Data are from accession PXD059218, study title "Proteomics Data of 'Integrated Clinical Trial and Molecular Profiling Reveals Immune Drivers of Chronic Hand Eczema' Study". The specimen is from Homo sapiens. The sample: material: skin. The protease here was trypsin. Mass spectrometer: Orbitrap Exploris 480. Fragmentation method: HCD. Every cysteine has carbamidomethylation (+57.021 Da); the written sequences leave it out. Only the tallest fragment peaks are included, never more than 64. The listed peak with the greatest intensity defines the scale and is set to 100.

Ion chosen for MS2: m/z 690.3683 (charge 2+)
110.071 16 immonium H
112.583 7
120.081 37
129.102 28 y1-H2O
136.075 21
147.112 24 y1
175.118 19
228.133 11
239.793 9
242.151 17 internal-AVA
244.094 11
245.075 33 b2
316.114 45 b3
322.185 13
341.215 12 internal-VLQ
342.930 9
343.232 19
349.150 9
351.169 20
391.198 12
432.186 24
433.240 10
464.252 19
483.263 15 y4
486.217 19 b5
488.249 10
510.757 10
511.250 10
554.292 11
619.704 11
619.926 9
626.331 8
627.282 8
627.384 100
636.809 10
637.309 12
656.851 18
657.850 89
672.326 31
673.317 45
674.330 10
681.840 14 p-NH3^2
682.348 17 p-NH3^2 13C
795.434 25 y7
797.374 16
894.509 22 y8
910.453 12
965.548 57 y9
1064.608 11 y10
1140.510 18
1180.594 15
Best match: DEAVAVLQAHQAK
Est. probability: 99%
Molecular formula: C59H98N18O20; Mass error: +1.1 ppm; Share of listed intensity explained: 33%; Bond coverage: 7 of 12; Stretches of unproven order: D1-E2, L7-A9, H10-A12